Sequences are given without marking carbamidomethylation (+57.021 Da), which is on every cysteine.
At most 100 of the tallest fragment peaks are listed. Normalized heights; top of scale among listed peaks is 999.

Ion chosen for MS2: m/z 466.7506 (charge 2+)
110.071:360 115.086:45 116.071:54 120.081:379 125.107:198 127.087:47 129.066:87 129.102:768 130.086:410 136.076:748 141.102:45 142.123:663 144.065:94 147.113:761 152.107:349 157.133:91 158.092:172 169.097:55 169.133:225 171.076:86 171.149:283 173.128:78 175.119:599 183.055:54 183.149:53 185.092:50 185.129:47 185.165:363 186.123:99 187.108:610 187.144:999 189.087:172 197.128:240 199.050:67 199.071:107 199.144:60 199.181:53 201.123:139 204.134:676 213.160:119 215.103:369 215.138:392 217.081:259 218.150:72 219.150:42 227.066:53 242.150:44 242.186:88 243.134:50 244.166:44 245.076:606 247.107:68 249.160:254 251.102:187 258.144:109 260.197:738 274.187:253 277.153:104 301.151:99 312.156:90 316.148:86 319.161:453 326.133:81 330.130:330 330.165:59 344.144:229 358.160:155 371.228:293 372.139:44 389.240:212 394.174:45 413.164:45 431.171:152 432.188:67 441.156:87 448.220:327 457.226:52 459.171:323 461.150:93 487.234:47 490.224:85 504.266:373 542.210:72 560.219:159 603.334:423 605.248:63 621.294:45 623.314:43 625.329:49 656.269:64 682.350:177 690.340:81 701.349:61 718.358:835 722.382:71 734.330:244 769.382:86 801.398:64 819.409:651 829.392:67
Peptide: LTDVDELK
Chance of being right: 0.99
Error: +0.4 ppm; Order not shown by the fragments: none
Annotation: y1+ 147.113 | y2+ 260.197 | y3+ 389.240 | y4+ 504.266 | y5+ 603.334 | y6+ 718.358 | y7+ 819.409 | b2+ 215.138 | b3+ 330.165 | y1-H2O+ 129.102 | y1-NH3+ 130.086 | y2-H2O+ 242.186 | y3-H2O+ 371.228 | y7-H2O+ 801.398 | b2-H2O+ 197.128 | b3-H2O+ 312.156 | a2+ 187.144 | int(TDV) 316.148 | int(VDE-H2O) 326.133 | int(DVD) 330.130 | int(VDE) 344.144 | int(DEL) 358.160 | int(VDEL) 457.226 | int(DVDE) 459.171

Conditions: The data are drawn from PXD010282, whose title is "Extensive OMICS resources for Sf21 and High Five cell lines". Organisms in this study: Spodoptera frugiperda and Trichoplusia ni. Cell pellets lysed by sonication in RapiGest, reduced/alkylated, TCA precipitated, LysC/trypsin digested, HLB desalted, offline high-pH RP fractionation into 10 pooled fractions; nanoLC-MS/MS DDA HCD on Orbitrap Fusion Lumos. Recorded for this sample: strain: Sf21; material: cells; extract: tryptic peptides, high pH reversed-phase prefractionated; method: MaxQuant Andromeda peak list, HCD FTMS. Enzyme used for proteolysis: trypsin. Fragment m/z values are singly charged equivalents where a charge could be assigned, and as recorded otherwise.